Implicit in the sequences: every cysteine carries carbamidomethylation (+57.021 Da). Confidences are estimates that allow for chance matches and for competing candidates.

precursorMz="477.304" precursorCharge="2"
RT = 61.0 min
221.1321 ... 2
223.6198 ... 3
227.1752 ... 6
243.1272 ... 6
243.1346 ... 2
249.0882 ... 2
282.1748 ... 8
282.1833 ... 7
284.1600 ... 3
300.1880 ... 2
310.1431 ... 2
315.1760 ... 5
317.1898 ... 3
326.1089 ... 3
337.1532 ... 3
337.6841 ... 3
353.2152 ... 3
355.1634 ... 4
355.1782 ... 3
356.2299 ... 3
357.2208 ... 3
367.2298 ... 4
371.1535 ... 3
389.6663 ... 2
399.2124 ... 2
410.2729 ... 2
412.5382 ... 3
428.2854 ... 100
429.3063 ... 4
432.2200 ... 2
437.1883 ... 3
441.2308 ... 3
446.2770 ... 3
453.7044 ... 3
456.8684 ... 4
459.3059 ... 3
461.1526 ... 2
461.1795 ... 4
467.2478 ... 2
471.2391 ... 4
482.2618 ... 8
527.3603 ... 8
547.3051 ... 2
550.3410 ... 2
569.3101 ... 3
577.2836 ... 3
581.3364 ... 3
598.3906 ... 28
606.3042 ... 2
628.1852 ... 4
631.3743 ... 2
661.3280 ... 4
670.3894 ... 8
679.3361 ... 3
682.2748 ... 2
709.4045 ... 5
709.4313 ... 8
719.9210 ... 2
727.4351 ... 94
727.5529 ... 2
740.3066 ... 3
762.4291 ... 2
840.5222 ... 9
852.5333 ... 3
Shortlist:
* LIEAVPAIK, probability 0.99
Chemical formula: C45H80N10O12
Theoretical neutral mass: 952.5957 Da
Backbone bonds with an ion: 5 of 8
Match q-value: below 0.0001
Neutral mass: 952.593 Da
Interpreted peaks:
428.29,y4
727.44,y7
598.39,y6
840.52,y8
527.36,y5
709.43,y7-18
282.18,int. PAI
227.18,b2
243.13,int. IE
410.27,y4-18

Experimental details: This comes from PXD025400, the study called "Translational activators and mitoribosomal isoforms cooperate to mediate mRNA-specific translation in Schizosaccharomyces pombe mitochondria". Organism: Schizosaccharomyces pombe 927. Sample conditions: material: mitochondria; extract: anti-cMyc immunoprecipitate. Peptides were generated by digestion with trypsin. Source instrument: timsTOF Pro.